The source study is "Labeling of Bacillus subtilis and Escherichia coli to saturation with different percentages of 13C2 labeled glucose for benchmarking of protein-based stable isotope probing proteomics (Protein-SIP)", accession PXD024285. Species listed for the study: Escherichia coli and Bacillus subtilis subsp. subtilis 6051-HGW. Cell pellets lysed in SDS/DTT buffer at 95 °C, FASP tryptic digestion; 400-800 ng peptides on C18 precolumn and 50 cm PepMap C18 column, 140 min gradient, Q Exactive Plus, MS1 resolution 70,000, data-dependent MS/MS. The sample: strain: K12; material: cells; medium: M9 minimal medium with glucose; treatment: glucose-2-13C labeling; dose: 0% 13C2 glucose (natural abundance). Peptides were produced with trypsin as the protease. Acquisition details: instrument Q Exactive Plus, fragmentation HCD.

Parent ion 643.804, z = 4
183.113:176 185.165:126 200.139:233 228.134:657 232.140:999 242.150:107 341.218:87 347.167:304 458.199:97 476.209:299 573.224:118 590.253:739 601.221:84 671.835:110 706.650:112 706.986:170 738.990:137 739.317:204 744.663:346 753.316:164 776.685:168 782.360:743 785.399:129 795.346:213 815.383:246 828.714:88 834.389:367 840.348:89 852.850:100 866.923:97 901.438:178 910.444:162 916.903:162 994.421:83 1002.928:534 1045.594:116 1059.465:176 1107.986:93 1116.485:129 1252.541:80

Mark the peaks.
232.140 is y2+ | 347.167 is y3+ | 476.209 is y4+ | 590.253 is y5+ | 753.316 is y6+ | 840.348 is y7+ | 795.346 is y13++ | 852.850 is y14++ | 916.903 is y15++ | 1002.928 is y17++ | 1059.465 is y18++ | 706.650 is y18+++ | 1116.485 is y19++ | 744.663 is y19+++ | 782.360 is y20+++ | 815.383 is y21+++ | 834.389 is y22+++ | 228.134 is b3+ | 341.218 is b4+ | 785.399 is b15++ | 866.923 is b16++ | 910.444 is b17++ | 458.199 is y4-H2O+ | 573.224 is y5-NH3+ | 994.421 is y17-NH3++ | 1107.986 is y19-NH3++ | 901.438 is b17-H2O++ | 200.139 is a3+ | 706.986 is y18+++ isotope

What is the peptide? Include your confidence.
AGVLNLGDKDLSRDDYSYNEDGR (0.99)

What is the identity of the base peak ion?
The annotation at m/z 232.140 is y2+, which stands for the last 2 residues (GR), charge 1+.

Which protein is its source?
Colicin I receptor (cirA, P17315, Escherichia coli), residues 631 to 653.

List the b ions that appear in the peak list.
b3, b4, b15, b16 and b17.

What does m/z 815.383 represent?
Ion: y21+++. m/z: 815.383. Corresponds to the last 21 residues (VLNLGDKDLSRDDYSYNEDGR), charge 3+.